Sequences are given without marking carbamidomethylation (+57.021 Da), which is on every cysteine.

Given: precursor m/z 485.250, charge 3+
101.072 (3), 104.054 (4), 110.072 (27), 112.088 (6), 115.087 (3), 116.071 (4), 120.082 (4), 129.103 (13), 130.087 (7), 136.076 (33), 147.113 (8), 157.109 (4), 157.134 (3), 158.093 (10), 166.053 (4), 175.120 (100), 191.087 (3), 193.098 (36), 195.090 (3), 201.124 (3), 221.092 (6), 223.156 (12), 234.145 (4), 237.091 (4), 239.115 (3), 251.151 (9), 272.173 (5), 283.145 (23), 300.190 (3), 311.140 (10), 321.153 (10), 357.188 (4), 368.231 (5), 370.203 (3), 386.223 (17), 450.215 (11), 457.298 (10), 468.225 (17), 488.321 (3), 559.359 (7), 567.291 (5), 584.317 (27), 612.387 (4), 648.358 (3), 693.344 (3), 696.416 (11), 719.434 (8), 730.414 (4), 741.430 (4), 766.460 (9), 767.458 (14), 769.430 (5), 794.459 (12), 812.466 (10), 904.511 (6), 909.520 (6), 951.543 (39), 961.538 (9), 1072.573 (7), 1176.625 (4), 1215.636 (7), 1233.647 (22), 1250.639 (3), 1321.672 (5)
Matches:
  GYGSQGHAHALSLR - 99%
Formula: C62H96N22O19 | Explained intensity: 48% | Backbone bonds with an ion: 9 of 13 | Peptide ends: one end was not made by the enzyme
Peaks accounted for:
101.072 3 immonium Q
104.054 4 unknown
110.072 27 immonium H
112.088 6 immonium R-NH3
115.087 3 unknown
116.071 4 unknown
120.082 4 unknown
129.103 13 unknown
130.087 7 unknown
136.076 33 immonium Y
147.113 8 unknown
157.109 4 y1-H2O
157.134 3 unknown
158.093 10 y1-NH3
166.053 4 unknown
175.120 100 y1
191.087 3 unknown
193.098 36 a2
195.090 3 internal-GH
201.124 3 internal-LS
221.092 6 b2
223.156 12 unknown
234.145 4 unknown
237.091 4 unknown
239.115 3 unknown
251.151 9 unknown
272.173 5 unknown
283.145 23 unknown
300.190 3 unknown
311.140 10 unknown
321.153 10 unknown
357.188 4 unknown
368.231 5 unknown
370.203 3 unknown
386.223 17 unknown
450.215 11 unknown
457.298 10 unknown
468.225 17 unknown
488.321 3 y4
559.359 7 y5
567.291 5 unknown
584.317 27 unknown
612.387 4 unknown
648.358 3 unknown
693.344 3 unknown
696.416 11 y6
719.434 8 unknown
730.414 4 unknown
741.430 4 unknown
766.460 9 unknown
767.458 14 y7
769.430 5 unknown
794.459 12 unknown
812.466 10 unknown
904.511 6 y8
909.520 6 unknown
951.543 39 unknown
961.538 9 y9
1072.573 7 y10-NH3
1176.625 4 y11
1215.636 7 y12-H2O
1233.647 22 y12
1250.639 3 unknown
1321.672 5 unknown

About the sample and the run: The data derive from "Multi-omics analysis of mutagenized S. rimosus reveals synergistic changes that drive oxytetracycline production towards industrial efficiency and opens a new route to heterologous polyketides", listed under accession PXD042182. The biological material was derived from Streptomyces rimosus subsp. rimosus. The proteins were cleaved with trypsin. Analysis was carried out on Q Exactive HF. Fragment peaks have been charge-reduced to 1+ wherever their charge could be determined.